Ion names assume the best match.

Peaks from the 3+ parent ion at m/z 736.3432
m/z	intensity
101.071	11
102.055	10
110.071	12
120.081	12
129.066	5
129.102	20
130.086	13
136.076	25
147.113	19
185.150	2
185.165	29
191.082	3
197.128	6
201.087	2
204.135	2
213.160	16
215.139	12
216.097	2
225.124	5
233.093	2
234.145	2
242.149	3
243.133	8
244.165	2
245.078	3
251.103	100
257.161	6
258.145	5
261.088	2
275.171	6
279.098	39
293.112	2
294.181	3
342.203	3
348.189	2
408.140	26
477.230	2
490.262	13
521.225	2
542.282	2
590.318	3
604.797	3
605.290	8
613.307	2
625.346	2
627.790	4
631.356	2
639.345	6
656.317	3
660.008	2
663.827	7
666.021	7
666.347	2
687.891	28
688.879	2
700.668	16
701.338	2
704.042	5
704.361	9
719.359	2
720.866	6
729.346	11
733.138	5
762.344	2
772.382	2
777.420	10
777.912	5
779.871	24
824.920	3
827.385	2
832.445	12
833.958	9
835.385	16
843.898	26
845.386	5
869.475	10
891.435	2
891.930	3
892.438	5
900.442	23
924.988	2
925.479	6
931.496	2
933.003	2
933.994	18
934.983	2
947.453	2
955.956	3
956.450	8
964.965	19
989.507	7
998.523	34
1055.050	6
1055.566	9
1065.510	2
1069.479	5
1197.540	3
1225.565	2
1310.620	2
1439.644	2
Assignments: 147.113 (y1), 275.171 (y2), 490.262 (y4), 605.290 (y5), 704.361 (y6), 613.307 (y10(2+)), 663.827 (y11(2+)), 729.346 (y12(2+)), 779.871 (y13(2+)), 843.898 (y14(2+)), 900.442 (y15(2+)), 964.965 (y16(2+)), 279.098 (b2), 408.140 (b3), 521.225 (b4), 129.102 (y1-H2O), 130.086 (y1-NH3), 257.161 (y2-H2O), 258.145 (y2-NH3), 891.435 (y15-H2O(2+)), 891.930 (y15-NH3(2+)), 955.956 (y16-H2O(2+)), 956.450 (y16-NH3(2+)), 261.088 (b2-H2O), 251.103 (a2), 215.139 (int(EL-CO)), 216.097 (int(SQ)), 225.124 (int(EL-H2O)), 242.149 (int(LQ)), 243.133 (int(EL)), 293.112 (int(YE)), 101.071 (immonium Q), 102.055 (immonium E), 136.076 (immonium Y), 892.438 (y15-NH3(2+) isotope)
ID: DYELQTMTYRAMVDSQQK
Assignment confidence: 0.99
Modifications: none
Formula: C93H147N25O33S2
Theoretical neutral mass: 2206.0035 Da
Error: +2.0 ppm
Matched intensity: 55%
Bonds covered: 12 of 17
Protein match: Dystonin (DST, Q03001)
Location: 1364-1381
Taxon: Homo sapiens
Observed mass: 2206.008 Da
Stretches of unproven order: D1-Y2, Y9-M12, S15-Q16

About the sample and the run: The analysed material came from Homo sapiens. Recorded for this sample: method: Q Exactive, LC-MS/MS. Cleavage enzyme: trypsin. The fragmentation method was HCD.